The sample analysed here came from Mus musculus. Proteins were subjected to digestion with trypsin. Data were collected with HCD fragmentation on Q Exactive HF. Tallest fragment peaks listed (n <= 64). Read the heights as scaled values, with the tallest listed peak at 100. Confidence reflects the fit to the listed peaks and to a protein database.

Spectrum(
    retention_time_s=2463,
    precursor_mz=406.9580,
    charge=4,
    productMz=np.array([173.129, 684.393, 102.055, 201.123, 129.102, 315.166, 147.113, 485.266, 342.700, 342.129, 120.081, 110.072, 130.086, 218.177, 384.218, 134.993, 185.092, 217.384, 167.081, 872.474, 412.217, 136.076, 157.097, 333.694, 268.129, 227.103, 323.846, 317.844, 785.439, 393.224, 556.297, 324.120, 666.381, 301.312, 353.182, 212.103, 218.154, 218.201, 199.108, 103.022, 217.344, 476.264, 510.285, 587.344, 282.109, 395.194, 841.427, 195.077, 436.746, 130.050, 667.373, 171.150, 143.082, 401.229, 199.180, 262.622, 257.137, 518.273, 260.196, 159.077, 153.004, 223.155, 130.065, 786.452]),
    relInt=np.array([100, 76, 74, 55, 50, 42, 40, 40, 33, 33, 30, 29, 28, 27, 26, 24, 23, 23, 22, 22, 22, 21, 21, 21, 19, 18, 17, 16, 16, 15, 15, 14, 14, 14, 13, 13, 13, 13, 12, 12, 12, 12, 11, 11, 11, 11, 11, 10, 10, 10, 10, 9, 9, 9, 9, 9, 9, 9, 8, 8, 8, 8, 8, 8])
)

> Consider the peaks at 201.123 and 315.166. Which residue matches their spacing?
Observed 114.043, residue mass 114.043, matched to asparagine (N).

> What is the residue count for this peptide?
14 residues in total.

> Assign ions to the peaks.
m/z 147.113: y1 +K
m/z 587.344: y4 +FRH
m/z 684.393: y5 +P
m/z 342.700: y5^2
m/z 785.439: y6 +T
m/z 393.224: y6^2
m/z 872.474: y7 +S
m/z 436.746: y7^2
m/z 485.266: y8^2 +P
m/z 323.846: y8^3
m/z 201.123: b2 +SL
m/z 315.166: b3 +N
m/z 412.217: b4 +P
m/z 129.102: y1-18
m/z 130.086: y1-17
m/z 667.373: y5-17
m/z 384.218: y6-18^2
m/z 476.264: y8-18^2
m/z 395.194: b4-17
m/z 173.129: a2
m/z 157.097: int(PS-28)
m/z 167.081: int(PS-18)
m/z 185.092: int(PS)
m/z 199.108: int(TP)
m/z 212.103: int(NP)
m/z 227.103: int(PE)
m/z 324.120: int(PED-18)
m/z 342.129: int(PED)
m/z 401.229: int(PFR)
m/z 102.055: immonium E
m/z 110.072: immonium H
m/z 120.081: immonium F

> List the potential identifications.
SLNPEDPSTPFRHK (0.99)

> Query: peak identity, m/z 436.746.
Assignment for m/z 436.746: y7^2, i.e. the last 7 residues (STPFRHK), charge 2+.